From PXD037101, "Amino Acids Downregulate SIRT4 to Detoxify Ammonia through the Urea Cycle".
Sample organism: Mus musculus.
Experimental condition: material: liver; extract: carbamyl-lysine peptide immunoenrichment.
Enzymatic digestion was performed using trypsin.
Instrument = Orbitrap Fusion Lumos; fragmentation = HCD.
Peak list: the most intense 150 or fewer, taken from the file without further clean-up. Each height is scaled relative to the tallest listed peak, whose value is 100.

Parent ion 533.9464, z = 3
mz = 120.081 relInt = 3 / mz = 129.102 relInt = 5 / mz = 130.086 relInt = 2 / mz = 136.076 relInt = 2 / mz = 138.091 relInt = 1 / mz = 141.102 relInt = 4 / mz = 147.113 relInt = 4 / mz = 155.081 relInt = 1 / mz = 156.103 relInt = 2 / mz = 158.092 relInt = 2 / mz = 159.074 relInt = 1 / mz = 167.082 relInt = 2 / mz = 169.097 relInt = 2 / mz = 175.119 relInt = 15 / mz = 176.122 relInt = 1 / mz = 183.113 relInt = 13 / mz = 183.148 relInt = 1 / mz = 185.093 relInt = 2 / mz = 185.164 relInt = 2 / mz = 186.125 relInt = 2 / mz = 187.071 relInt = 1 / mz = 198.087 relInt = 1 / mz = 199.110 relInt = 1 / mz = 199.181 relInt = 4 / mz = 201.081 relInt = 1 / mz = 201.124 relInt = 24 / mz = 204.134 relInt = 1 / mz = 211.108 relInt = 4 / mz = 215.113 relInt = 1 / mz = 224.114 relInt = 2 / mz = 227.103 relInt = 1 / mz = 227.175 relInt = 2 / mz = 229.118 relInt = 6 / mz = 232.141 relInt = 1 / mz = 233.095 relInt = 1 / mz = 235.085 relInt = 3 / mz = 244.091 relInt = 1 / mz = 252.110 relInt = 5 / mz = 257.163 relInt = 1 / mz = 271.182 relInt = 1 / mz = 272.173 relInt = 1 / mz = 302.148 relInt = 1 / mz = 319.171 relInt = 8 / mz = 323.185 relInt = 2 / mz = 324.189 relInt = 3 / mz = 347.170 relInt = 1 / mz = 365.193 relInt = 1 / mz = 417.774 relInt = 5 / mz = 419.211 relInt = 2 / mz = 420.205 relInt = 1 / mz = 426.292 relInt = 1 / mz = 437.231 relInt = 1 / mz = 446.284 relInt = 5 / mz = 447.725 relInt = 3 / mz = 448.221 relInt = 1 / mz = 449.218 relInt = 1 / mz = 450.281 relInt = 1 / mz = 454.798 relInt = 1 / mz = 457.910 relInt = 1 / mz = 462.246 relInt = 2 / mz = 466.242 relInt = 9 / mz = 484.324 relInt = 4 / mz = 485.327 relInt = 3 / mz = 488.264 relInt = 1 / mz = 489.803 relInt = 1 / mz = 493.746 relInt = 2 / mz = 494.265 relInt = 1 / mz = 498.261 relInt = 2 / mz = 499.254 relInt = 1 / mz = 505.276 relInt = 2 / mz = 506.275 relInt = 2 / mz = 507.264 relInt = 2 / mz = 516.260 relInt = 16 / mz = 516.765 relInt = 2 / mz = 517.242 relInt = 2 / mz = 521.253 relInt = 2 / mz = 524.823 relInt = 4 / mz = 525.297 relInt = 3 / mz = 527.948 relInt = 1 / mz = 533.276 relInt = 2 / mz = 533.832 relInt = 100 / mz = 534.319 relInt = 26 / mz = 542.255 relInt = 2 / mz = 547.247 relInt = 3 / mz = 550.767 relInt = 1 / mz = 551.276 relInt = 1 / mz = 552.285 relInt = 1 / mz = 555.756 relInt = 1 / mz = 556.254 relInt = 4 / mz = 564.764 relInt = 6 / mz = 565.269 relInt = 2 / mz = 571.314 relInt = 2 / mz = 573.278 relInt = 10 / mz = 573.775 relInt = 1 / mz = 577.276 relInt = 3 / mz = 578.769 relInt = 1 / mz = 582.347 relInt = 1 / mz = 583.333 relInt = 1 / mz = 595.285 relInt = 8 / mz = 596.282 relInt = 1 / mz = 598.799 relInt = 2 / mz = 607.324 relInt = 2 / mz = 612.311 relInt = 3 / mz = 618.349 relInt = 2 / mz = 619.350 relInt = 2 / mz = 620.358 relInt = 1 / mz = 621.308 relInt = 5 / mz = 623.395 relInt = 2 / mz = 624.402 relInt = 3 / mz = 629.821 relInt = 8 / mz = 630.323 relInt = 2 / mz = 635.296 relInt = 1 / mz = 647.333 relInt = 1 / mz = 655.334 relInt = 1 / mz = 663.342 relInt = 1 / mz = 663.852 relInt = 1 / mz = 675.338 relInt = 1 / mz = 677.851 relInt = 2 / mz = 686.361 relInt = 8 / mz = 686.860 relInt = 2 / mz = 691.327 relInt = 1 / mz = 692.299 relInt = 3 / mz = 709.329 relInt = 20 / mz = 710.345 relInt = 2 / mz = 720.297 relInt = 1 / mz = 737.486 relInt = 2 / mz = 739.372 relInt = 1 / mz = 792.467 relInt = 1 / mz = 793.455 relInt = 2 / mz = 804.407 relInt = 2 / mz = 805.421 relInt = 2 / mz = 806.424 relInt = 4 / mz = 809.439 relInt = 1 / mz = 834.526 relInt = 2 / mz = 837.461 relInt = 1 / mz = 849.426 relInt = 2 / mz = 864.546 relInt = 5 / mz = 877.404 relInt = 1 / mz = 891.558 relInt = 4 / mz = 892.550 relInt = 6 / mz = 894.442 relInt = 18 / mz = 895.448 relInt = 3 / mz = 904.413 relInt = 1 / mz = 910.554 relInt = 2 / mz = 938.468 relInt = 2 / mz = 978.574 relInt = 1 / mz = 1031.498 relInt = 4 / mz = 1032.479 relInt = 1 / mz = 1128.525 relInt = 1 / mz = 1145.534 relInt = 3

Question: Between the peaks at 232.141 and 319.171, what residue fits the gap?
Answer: The observed gap, 87.030, agrees with the residue mass of serine (S), 87.032.

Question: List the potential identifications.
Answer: {"EVLLNHK[Carbamidomethyl]NEFSGR": "90%"}

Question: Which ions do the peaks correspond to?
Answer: {"120.081": "imm. F", "158.092": "y1-NH3+", "175.119": "y1+", "176.122": "y1+ isotope", "199.181": "int. LL-CO", "201.124": "a2+", "211.108": "b2-H2O+", "215.113": "y2-NH3+", "224.114": "int. NH-CO", "227.175": "int. LL", "229.118": "b2+", "232.141": "y2+", "244.091": "int. NE", "252.110": "int. NH", "302.148": "y3-NH3+", "319.171": "y3+", "323.185": "int. HK[Carbamidomethyl]", "324.189": "b3-H2O+", "365.193": "int. LNH", "447.725": "y7++", "449.218": "y4-NH3+", "457.910": "y11+++", "466.242": "y4+", "494.265": "b8-H2O++", "516.260": "y8++", "516.765": "y8++ isotope", "527.948": "parent-H2O+++", "564.764": "y9-NH3++", "565.269": "y9-NH3++ isotope", "573.278": "y9++", "573.775": "y9++ isotope", "577.276": "y5-H2O+", "595.285": "y5+", "621.308": "y10-NH3++", "629.821": "y10++", "630.323": "y10++ isotope", "677.851": "y11-NH3++", "686.361": "y11++", "686.860": "y11++ isotope", "691.327": "y6-H2O+", "692.299": "y6-NH3+", "709.329": "y6+", "877.404": "y7-NH3+", "894.442": "y7+", "895.448": "y7+ isotope", "1031.498": "y8+", "1128.525": "y9-NH3+", "1145.534": "y9+"}